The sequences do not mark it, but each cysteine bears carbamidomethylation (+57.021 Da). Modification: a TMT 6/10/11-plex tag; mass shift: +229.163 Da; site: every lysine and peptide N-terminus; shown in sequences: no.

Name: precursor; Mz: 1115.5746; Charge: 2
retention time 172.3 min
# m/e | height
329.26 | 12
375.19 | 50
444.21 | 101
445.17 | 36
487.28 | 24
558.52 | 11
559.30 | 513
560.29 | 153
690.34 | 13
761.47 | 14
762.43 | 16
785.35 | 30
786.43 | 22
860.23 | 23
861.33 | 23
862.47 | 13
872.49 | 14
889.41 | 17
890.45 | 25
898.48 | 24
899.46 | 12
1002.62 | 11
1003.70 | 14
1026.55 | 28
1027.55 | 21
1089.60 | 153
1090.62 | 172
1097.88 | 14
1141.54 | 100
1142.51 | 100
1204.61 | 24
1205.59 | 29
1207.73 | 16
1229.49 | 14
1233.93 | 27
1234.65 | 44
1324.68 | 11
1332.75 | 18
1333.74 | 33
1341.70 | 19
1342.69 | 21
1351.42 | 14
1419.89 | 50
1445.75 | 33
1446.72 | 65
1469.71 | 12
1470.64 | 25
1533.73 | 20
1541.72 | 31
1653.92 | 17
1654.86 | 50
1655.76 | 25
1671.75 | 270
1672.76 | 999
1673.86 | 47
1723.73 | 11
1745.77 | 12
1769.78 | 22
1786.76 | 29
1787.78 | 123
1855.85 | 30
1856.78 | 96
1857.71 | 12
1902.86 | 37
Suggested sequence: VDDPELQDSIQASLDSIR - 99%
Modified residues: only the fixed ones
Calculated monoisotopic mass: 2229.1328 Da
Share of listed intensity explained: 44%
Bond coverage: 10 of 17
Protein match: Isoform 2 of Arf-GAP with GTPase, ANK repeat and PH domain-containing protein 2 (AGAP2, Q99490-2)
Protein positions: 36-53
Protein's organism: Homo sapiens
Measured neutral mass: 2229.135 Da
Stretches of unproven order: V1-D2, P4-E5, S9-I10, S13-D15, S16-R18
Assigned peaks: 375.19 [y(3)+], 444.21 [b(2)+], 445.17 [b(2)+ M+1], 559.30 [b(3)+], 560.29 [b(3)+ M+1], 690.34 [y(6)+], 761.47 [y(7)+], 785.35 [b(5)+], 889.41 [y(8)+], 898.48 [b(6)+], 899.46 [b(6)+ M+1], 1026.55 [b(7)+], 1027.55 [b(7)+ M+1], 1089.60 [y(10)+], 1141.54 [b(8)+], 1204.61 [y(11)+], 1341.70 [b(10)+], 1445.75 [y(13)+], 1469.71 [b(11)+], 1654.86 [y(15)-NH3+], 1655.76 [y(15)-NH3+ M+1], 1671.75 [y(15)+], 1769.78 [y(16)-NH3+], 1786.76 [y(16)+], 1855.85 [b(15)+]

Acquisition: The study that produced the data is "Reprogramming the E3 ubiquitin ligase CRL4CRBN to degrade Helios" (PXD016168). Organism: Homo sapiens. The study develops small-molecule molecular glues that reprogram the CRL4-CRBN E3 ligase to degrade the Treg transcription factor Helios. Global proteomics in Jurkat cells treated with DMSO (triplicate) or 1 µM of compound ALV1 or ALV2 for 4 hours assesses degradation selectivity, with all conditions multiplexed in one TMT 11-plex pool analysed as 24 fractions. Sample conditions: run type: fraction series; strain: Jurkat; material: cells; health: T-cell acute lymphoblastic leukemia cell line; time: 4 hours; tmt channels: vehicle (DMSO) x3, ALV1 1 µM, ALV2 1 µM; fraction: 5. Proteolysis: trypsin. Instrument: Orbitrap Fusion Lumos, CID. Expect fragment mass errors of up to 0.5 m/z.